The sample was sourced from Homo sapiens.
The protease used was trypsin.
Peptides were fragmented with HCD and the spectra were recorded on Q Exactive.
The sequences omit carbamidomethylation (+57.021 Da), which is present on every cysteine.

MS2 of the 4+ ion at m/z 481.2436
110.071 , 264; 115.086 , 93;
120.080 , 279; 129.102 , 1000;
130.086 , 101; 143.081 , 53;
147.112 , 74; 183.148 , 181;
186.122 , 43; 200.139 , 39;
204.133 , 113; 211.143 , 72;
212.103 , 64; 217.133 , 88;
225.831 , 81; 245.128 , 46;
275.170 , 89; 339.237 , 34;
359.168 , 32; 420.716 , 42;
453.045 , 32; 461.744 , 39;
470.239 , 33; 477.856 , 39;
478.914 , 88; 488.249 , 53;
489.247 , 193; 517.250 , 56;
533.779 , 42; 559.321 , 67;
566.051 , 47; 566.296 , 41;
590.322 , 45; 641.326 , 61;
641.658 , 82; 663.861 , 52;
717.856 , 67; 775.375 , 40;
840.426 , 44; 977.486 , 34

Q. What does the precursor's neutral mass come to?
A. Using (m/z − 1.00728) × 4, the mass is 1920.945 Da.

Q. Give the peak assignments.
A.
imm(H): 110.071
imm(F): 120.080
y1-H2O: 129.102
y1-NH3: 130.086
y1: 147.112
y2-H2O: 186.122
y2: 204.133
PN internal: 212.103
a2: 217.133
b2: 245.128
y3: 275.170
PNF internal: 359.168
y10^2+: 420.716
b4-H2O: 470.239
y15^3+: 478.914
b4: 488.249
y11^2+: 489.247
y16^3+: 517.250
y7: 559.321
parent^3+: 641.326
parent^3+ M+1: 641.658
y15^2+: 717.856
y16^2+: 775.375
y10: 840.426
y11: 977.486

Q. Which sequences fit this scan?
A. {"PFKDPNFVHSGHGGAVAGK": "secure, 99%"}

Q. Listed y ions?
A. y1, y2, y3, y7, y10, y11, y15 and y16.

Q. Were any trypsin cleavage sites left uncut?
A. 1, on the C-terminal side of K3.